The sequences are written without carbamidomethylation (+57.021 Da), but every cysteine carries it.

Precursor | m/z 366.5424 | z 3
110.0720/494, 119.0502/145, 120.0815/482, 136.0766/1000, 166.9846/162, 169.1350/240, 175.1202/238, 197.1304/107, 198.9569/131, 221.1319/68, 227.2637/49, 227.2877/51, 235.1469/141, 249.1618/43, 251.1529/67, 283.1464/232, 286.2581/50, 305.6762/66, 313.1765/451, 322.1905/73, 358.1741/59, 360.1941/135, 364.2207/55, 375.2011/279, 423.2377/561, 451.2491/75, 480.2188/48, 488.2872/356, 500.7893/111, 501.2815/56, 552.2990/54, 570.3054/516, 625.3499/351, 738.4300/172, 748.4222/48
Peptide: PVYIHLAER [very strong]
PTMs: none; Molecular formula: C51H80N14O13; Backbone bonds with an ion: 7 of 8; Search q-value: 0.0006; Neutral mass: 1096.605 Da; Cleavage: one end was not made by the enzyme; Order taken from the database: A7-E8
Fragment assignments:
y1 175.12
y3 375.20
y4 488.29
y5 625.35
y5++ 313.18
y6 738.43
y7++ 451.25
y8++ 500.79
b2 197.13
b3 360.19
b5++ 305.68
y3-NH3 358.17
a2 169.14
IH internal 251.15
HLA internal 322.19
imm. H 110.07
imm. Y 136.08

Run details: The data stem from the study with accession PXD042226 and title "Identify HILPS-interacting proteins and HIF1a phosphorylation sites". Organism: Homo sapiens. Experimental condition: material: RNA pull-down eluate; treatment: bait: biotinylated antisense HILPS RNA (control). The protease used was trypsin. Fragmentation was carried out by HCD, with Q Exactive as the instrument.